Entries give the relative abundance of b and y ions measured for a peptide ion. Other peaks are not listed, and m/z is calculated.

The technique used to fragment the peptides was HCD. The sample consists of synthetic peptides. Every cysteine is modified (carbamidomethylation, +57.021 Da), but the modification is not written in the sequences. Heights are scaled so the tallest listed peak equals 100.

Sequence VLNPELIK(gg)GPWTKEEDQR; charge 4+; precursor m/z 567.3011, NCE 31
175.12 / 3 [y(1)], 213.16 / 32 [b(2)], 303.18 / 59 [y(2)], 327.20 / 11 [b(3)], 396.86 / 3 [y(9)³⁺],
402.70 / 2 [y(6)²⁺], 418.20 / 3 [y(3)], 453.22 / 4 [y(7)²⁺], 496.58 / 6 [y(11)³⁺], 534.27 / 5 [y(12)³⁺],
546.26 / 3 [y(8)²⁺], 547.25 / 5 [y(4)], 553.30 / 7 [b(5)], 571.97 / 3 [y(13)³⁺], 594.79 / 11 [y(9)²⁺],
623.30 / 51 [y(10)²⁺], 647.33 / 100 [y(15)³⁺], 666.38 / 7 [b(6)], 676.29 / 12 [y(5)], 685.35 / 16 [y(16)³⁺],
744.37 / 56 [y(11)²⁺], 800.91 / 32 [y(12)²⁺], 804.38 / 6 [y(6)], 857.45 / 35 [y(13)²⁺], 905.43 / 8 [y(7)],
921.97 / 13 [y(14)²⁺], 970.50 / 25 [y(15)²⁺], 1091.51 / 2 [y(8)], 1188.56 / 1 [y(9)], 1245.59 / 4 [y(10)]

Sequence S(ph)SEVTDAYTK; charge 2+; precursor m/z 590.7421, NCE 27
147.11 / 12 [y(1)], 248.16 / 9 [y(2)], 255.04 / 5 [b(2)], 384.08 / 14 [b(3)], 411.22 / 5 [y(3)],
482.26 / 14 [y(4)], 597.29 / 12 [y(5)], 698.34 / 74 [y(6)], 797.40 / 100 [y(7)], 926.45 / 9 [y(8)],
1013.48 / 8 [y(9)]

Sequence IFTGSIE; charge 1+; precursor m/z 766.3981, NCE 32
148.06 / 24 [y(1)], 261.14 / 41 [y(2)], 261.16 / 91 [b(2)], 362.21 / 38 [b(3)], 405.20 / 18 [y(4)],
419.23 / 25 [b(4)], 506.25 / 100 [y(5)], 653.31 / 20 [y(6)]

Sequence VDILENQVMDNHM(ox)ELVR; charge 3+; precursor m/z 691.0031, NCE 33
175.12 / 57 [y(1)], 215.10 / 98 [b(2)], 274.19 / 19 [y(2)], 328.19 / 100 [b(3)], 387.27 / 23 [y(3)],
400.71 / 6 [y(6)²⁺], 441.27 / 8 [b(4)], 457.73 / 12 [y(7)²⁺], 515.24 / 13 [y(8)²⁺], 516.31 / 22 [y(4)],
570.31 / 5 [b(5)], 580.76 / 32 [y(9)²⁺], 630.30 / 26 [y(10)²⁺], 663.35 / 25 [y(5)], 684.36 / 2 [b(6)],
694.33 / 21 [y(11)²⁺], 751.35 / 52 [y(12)²⁺], 800.41 / 19 [y(6)], 812.41 / 5 [b(7)], 815.87 / 66 [y(13)²⁺],
872.41 / 58 [y(14)²⁺], 914.45 / 27 [y(7)], 928.95 / 15 [y(15)²⁺], 986.47 / 13 [y(16)²⁺], 1029.48 / 35 [y(8)],
1160.52 / 60 [y(9)], 1259.59 / 24 [y(10)], 1387.65 / 5 [y(11)], 1501.69 / 2 [y(12)], 1630.73 / 2 [y(13)]

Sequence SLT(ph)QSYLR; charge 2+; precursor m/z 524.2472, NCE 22
175.12 / 25 [y(1)], 201.12 / 88 [b(2)], 288.20 / 17 [y(2)], 333.68 / 2 [y(5)²⁺], 382.14 / 23 [b(3)],
424.19 / 8 [y(6)²⁺], 451.27 / 27 [y(3)], 480.73 / 16 [y(7)²⁺], 510.20 / 11 [b(4)], 538.30 / 77 [y(4)],
597.23 / 9 [b(5)], 666.36 / 51 [y(5)], 760.29 / 2 [b(6)], 847.37 / 100 [y(6)], 873.38 / 3 [b(7)]

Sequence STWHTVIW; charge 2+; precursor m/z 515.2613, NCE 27
189.09 / 31 [b(2)], 205.10 / 77 [y(1)], 318.18 / 20 [y(2)], 356.67 / 4 [b(6)²⁺], 471.75 / 2 [y(7)²⁺],
512.23 / 6 [b(4)], 613.27 / 19 [b(5)], 712.34 / 68 [b(6)], 825.43 / 100 [b(7)], 841.44 / 7 [y(6)]

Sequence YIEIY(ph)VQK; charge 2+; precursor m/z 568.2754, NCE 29
147.11 / 11 [y(1)], 275.17 / 12 [y(2)], 277.15 / 48 [b(2)], 374.24 / 12 [y(3)], 406.20 / 18 [b(3)],
430.20 / 1 [y(6)²⁺], 486.74 / 5 [y(7)²⁺], 617.27 / 39 [y(4)], 730.35 / 56 [y(5)], 762.31 / 3 [b(5)],
859.40 / 100 [y(6)], 972.48 / 21 [y(7)]

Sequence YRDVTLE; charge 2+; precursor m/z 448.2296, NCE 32
148.06 / 97 [y(1)], 261.14 / 23 [y(2)], 318.16 / 7 [b(5)²⁺], 320.17 / 6 [b(2)], 435.20 / 29 [b(3)],
534.27 / 22 [b(4)], 635.31 / 100 [b(5)], 732.39 / 1 [y(6)], 748.40 / 38 [b(6)]

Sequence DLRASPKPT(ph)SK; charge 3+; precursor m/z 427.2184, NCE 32
147.11 / 18 [y(1)], 234.14 / 11 [y(2)], 256.61 / 5 [y(4)²⁺], 272.15 / 9 [b(5)²⁺], 320.67 / 5 [b(6)²⁺],
384.72 / 3 [b(7)²⁺], 385.22 / 9 [b(3)], 433.25 / 7 [b(8)²⁺], 456.26 / 9 [b(4)], 512.21 / 5 [y(4)],
526.27 / 7 [y(9)²⁺], 543.29 / 100 [b(5)], 640.34 / 3 [b(6)], 768.44 / 34 [b(7)]

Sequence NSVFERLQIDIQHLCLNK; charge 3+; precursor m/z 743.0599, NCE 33
147.11 / 30 [y(1)], 202.08 / 59 [b(2)], 261.16 / 38 [y(2)], 301.15 / 39 [b(3)], 374.24 / 14 [y(3)],
392.71 / 25 [y(6)²⁺], 423.73 / 2 [b(7)²⁺], 448.22 / 16 [b(4)], 456.74 / 3 [y(7)²⁺], 513.28 / 16 [y(8)²⁺],
534.27 / 54 [y(4)], 544.30 / 3 [b(9)²⁺], 570.80 / 4 [y(9)²⁺], 601.81 / 9 [b(10)²⁺], 627.34 / 4 [y(10)²⁺],
647.35 / 40 [y(5)], 658.35 / 3 [b(11)²⁺], 722.38 / 4 [b(12)²⁺], 733.36 / 4 [b(6)], 784.41 / 59 [y(6)],
790.91 / 19 [b(13)²⁺], 825.96 / 10 [y(13)²⁺], 846.45 / 10 [b(7)], 847.45 / 15 [b(14)²⁺], 890.48 / 16 [y(14)²⁺],
912.47 / 22 [y(7)], 927.47 / 26 [b(15)²⁺], 964.01 / 100 [y(15)²⁺], 974.51 / 17 [b(8)], 984.01 / 8 [b(16)²⁺],
1013.55 / 46 [y(16)²⁺], 1025.56 / 16 [y(8)], 1041.03 / 11 [b(17)²⁺], 1057.06 / 13 [y(17)²⁺], 1087.59 / 8 [b(9)],
1140.58 / 14 [y(9)], 1202.62 / 49 [b(10)], 1253.67 / 5 [y(10)], 1315.70 / 11 [b(11)], 1443.76 / 15 [b(12)]